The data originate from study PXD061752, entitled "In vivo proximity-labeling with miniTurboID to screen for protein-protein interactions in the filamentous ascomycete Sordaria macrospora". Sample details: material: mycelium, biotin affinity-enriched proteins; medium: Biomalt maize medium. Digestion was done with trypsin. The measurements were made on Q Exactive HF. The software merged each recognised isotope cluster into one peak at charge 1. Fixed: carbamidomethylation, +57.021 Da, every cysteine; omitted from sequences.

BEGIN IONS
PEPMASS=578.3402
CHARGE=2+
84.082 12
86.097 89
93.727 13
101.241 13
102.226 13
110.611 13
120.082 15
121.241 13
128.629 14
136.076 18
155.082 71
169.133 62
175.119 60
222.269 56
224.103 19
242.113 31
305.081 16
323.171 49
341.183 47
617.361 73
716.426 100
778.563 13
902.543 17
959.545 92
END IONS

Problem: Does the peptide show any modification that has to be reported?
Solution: No.

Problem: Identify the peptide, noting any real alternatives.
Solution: VPGSVVSLIER (confidence 99%)

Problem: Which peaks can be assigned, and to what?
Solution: 175.119 y1, 617.361 y5, 716.426 y6, 902.543 y8, 959.545 y9, 341.183 b4, 323.171 b4-H2O, 169.133 a2, 155.082 int PG, 224.103 int PGS-H2O, 242.113 int PGS, 86.097 Imm-L/I

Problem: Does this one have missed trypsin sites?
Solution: None present.

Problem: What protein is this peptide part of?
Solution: Eukaryotic translation initiation factor 3 subunit C (NIP1, A0A8S8ZJD4), residues 377 to 387.

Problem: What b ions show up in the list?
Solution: b4.